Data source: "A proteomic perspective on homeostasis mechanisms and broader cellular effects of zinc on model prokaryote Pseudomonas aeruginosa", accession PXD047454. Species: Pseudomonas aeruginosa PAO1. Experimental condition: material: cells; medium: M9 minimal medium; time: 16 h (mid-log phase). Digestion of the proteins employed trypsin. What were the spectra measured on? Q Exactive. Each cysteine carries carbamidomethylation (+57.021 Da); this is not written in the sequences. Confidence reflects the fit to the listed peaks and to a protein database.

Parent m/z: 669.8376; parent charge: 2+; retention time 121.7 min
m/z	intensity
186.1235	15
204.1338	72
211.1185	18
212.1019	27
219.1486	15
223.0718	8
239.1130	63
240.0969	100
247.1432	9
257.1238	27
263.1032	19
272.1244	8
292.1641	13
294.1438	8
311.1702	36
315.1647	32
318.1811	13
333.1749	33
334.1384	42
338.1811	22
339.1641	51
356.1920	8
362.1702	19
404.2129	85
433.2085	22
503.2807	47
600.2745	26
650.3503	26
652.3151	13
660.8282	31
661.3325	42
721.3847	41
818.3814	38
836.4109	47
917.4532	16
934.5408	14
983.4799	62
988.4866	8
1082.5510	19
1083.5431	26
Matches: {"QQVFDAFVAEGK": "confident"}
PTMs: none; Formula: C61H91N15O19; Precursor error: -0.7 ppm; Share of listed intensity explained: 86%; Bond coverage: 9 of 11; Taxon: Pseudomonas aeruginosa; Neutral mass: 1337.661 Da
Marked peaks: 186.1235 is y2-18, 204.1338 is y2, 219.1486 is int(VF-28), 239.1130 is b2-18, 240.0969 is b2-17, 247.1432 is int(VF), 257.1238 is b2, 263.1032 is int(FD), 315.1647 is y3-18, 318.1811 is int(AFV), 333.1749 is y3, 334.1384 is int(FDA), 338.1811 is b3-18, 339.1641 is b3-17, 356.1920 is b3, 362.1702 is int(VFD), 404.2129 is y4, 433.2085 is int(VFDA), 503.2807 is y5, 600.2745 is b5-18, 650.3503 is y6, 660.8282 is prec-18^2, 661.3325 is prec-18^2 isotope, 721.3847 is y7, 818.3814 is b7-18, 836.4109 is y8, 917.4532 is b8-18, 983.4799 is y9, 988.4866 is b9-18, 1082.5510 is y10